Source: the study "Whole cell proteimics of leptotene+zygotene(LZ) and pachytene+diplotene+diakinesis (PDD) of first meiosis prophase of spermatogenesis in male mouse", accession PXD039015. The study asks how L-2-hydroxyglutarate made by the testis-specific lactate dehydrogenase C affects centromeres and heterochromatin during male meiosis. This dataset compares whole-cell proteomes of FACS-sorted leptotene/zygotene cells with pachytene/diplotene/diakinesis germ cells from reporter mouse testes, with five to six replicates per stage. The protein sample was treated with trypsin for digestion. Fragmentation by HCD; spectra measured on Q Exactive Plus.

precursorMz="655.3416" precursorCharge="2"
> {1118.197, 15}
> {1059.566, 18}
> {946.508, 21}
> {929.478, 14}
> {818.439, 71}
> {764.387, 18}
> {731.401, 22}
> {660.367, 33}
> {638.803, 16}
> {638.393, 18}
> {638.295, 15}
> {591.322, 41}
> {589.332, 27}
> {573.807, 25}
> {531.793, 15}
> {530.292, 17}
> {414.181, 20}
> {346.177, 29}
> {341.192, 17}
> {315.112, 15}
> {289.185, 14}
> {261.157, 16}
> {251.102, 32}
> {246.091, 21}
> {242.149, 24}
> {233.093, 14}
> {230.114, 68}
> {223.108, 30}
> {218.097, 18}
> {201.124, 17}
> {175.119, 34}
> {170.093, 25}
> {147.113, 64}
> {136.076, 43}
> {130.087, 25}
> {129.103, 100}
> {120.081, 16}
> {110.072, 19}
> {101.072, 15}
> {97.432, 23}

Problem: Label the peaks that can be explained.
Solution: 129.103: y1-H2O+, 818.439: y9+, 230.114: int SAA, 147.113: y1+, 136.076: imm(Y), 660.367: y7+, 251.102: b2+, 223.108: a2+, 346.177: b3-H2O+, 589.332: y6+, 130.087: y1-NH3+, 573.807: y12++, 242.149: int LQ, 731.401: y8+, 946.508: y10+, 1059.566: y11+, 201.124: y2-NH3+, 530.292: y11++, 101.072: imm(Q), 929.478: y10-NH3+, 233.093: b2-H2O+, 289.185: y3+

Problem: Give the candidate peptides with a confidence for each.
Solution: YSLQSAAGKDAAK (near certain)